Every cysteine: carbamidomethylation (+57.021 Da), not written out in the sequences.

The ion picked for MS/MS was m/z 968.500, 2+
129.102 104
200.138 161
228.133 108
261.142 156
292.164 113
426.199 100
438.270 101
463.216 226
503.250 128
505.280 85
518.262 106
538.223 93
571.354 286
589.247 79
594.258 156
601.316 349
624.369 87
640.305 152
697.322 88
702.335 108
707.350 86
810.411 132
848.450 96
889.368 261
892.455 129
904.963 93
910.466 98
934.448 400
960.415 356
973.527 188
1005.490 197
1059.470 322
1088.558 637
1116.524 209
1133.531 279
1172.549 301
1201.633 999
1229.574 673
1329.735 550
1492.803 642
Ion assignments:
438.270  y3
624.369  y5
973.527  y8
1088.558  y9
1201.633  y10
601.316  y10(2+)
1329.735  y11
1492.803  y12
228.133  b2
848.450  b7
129.102  y1-H2O
426.199  b4-H2O
200.138  a2
292.164  int. YK
Possible identities: {"NISEYKLDTFTSVYKK": "near certain, 99%"}
Mods: none | Formula: C89H138N20O28 | Calculated monoisotopic mass: 1934.9989 Da | Share of listed intensity explained: 45% | Backbone bonds with an ion: 8 of 15 | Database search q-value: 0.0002 | Neutral mass: 1934.985 Da | Order not fixed by the main ion series: N1-I2, S3-E4, T9-T11, S12-V13, Y14-K16

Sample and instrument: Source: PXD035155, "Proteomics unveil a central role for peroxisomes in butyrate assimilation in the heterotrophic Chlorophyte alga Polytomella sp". The analysed material came from Polytomella sp. SAG 198.80. Sample conditions: strain: SAG 198.80; material: cells; medium: HAP medium with acetate (1 gC/L); time: exponential growth phase. Enzyme used for proteolysis: trypsin. Recorded on Q Exactive HF.